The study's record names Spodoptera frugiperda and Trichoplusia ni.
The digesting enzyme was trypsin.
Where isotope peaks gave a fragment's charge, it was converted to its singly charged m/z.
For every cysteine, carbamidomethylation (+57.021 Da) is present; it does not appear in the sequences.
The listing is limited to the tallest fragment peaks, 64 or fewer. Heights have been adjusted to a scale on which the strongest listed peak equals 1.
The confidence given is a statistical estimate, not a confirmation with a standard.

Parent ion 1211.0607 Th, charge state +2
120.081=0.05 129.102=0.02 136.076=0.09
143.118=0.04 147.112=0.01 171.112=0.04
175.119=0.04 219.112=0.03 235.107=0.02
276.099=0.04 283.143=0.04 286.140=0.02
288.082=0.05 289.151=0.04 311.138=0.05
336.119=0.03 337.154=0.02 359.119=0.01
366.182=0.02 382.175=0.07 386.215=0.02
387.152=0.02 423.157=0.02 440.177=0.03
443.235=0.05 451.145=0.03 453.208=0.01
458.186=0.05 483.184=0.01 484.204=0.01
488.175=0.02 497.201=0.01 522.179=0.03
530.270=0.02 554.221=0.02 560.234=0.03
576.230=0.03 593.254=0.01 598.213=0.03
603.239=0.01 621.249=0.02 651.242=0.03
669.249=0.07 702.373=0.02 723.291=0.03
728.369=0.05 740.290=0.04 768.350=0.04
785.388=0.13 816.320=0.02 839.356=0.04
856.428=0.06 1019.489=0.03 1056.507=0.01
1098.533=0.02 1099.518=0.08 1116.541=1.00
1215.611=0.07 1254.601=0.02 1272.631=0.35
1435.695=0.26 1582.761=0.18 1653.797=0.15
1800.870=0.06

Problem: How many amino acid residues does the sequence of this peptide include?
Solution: A total of 23 residues.

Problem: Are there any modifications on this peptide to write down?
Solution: The answer is no.

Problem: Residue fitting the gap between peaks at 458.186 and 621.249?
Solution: The gap equals 163.063 and corresponds to tyrosine (Y), which has a residue mass of 163.063.

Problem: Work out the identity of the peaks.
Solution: 120.081: immonium F; 136.076: immonium Y; 143.118: a2; 171.112: b2; 175.119: y1; 219.112: int. FA; 235.107: int. YA; 283.143: int. YF-28; 286.140: b3; 288.082: int. DGD; 311.138: int. YF; 336.119: int. GDY; 366.182: int. FAF; 382.175: int. YFA; 386.215: y3; 387.152: int. VDGD; 440.177: b5-18; 443.235: y4; 451.145: int. DGDY; 458.186: b5; 483.184: int. GDYF; 497.201: int. DYFA; 530.270: y5; 593.254: a6; 603.239: b6-18; 621.249: b6; 728.369: y7; 785.388: y8; 839.356: b8; 856.428: y9; 1019.489: y10; 1098.533: y11-18; 1099.518: y11-17; 1116.541: y11; 1215.611: y12; 1272.631: y13; 1435.695: y14; 1582.761: y15; 1653.797: y16; 1800.870: y17

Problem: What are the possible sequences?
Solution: AVDGDYFAFYGVPYAGPTSGPNR (0.99)

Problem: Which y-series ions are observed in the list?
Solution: y1, y3, y4, y5, y7, y8, y9, y10, y11, y12, y13, y14, y15, y16 and y17.